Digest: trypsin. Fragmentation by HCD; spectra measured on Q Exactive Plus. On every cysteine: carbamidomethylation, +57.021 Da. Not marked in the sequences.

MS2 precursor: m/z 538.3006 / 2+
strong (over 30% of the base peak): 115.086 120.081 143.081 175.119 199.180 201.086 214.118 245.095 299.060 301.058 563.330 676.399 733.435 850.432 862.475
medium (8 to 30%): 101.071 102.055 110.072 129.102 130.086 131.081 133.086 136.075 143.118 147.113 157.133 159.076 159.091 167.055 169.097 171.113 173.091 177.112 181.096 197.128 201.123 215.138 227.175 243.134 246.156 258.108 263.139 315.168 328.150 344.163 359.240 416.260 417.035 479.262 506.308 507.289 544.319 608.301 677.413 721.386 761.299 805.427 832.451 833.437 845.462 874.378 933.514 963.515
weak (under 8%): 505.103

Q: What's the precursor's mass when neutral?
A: It is 1074.587 Da, since (m/z − 1.00728) × 2 gives that value.

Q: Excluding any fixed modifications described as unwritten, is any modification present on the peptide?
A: Nope.

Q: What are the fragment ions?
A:
- Imm-E, 102.06
- a2, 115.09
- Imm-F, 120.08
- b2, 143.08
- y1, 175.12
- b3, 214.12
- y2, 246.16
- internal-AEG, 258.11
- y3, 359.24
- y4, 506.31
- y5, 563.33
- y7, 733.44
- y8, 862.48
- y9, 933.51

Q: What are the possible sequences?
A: AAAEGLGFLAR [0.99]
Likely interfering peptide: ILELEFQGK/2 at m/z 538.80, with y1 147.11, b2 227.18, y4 479.26, y5 608.30, y6 721.39, y7 850.43, y8 963.52